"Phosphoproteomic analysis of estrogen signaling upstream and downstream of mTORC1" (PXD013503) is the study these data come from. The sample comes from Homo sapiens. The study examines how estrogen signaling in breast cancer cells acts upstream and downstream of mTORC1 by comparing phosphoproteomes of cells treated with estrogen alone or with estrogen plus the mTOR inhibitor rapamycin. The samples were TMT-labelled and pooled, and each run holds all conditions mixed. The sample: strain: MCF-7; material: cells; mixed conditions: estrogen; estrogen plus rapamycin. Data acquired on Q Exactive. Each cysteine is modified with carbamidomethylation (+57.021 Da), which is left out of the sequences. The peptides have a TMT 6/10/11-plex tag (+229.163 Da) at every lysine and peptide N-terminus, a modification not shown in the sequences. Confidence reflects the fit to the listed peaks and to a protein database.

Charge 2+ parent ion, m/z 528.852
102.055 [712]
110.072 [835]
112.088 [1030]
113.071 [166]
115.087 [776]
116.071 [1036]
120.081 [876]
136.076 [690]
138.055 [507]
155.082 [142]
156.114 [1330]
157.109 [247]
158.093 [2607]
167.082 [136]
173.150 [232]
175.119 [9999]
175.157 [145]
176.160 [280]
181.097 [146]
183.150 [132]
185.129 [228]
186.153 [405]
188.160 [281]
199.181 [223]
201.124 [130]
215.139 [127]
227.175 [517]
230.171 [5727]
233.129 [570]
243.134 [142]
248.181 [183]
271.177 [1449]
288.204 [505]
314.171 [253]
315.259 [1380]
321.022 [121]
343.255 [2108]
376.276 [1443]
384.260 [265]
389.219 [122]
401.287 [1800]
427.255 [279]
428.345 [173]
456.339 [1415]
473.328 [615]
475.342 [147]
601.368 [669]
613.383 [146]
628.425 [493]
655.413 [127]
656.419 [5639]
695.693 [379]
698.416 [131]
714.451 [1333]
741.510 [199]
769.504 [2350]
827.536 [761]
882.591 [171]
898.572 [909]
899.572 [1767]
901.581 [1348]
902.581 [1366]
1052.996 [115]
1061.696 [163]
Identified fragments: 175.119 -> y_1, 230.171 -> cleaved tag, 656.419 -> b_4, 158.093 -> y_1-NH3, 769.504 -> b_5, 343.255 -> b_1, 401.287 -> y_3, 271.177 -> y_2-NH3, 456.339 -> b_2, 315.259 -> a_1, 714.451 -> y_6, 112.088 -> imm R-NH3, 102.055 -> imm E, 601.368 -> y_5, 227.175 -> internal IL, 288.204 -> y_2, 628.425 -> a_4, 427.255 -> internal LAEI, 384.260 -> y_3-NH3, 314.171 -> internal LAE, 157.109 -> y_1-H2O, 185.129 -> internal LA, 199.181 -> internal IL-CO, 741.510 -> a_5, 428.345 -> a_2, 882.591 -> b_6, 243.134 -> internal EI, 215.139 -> internal EI-CO
Peptide call: LLAEILR (0.60); alternatively LLAELLR (0.30)
Measured neutral mass: 1055.689 Da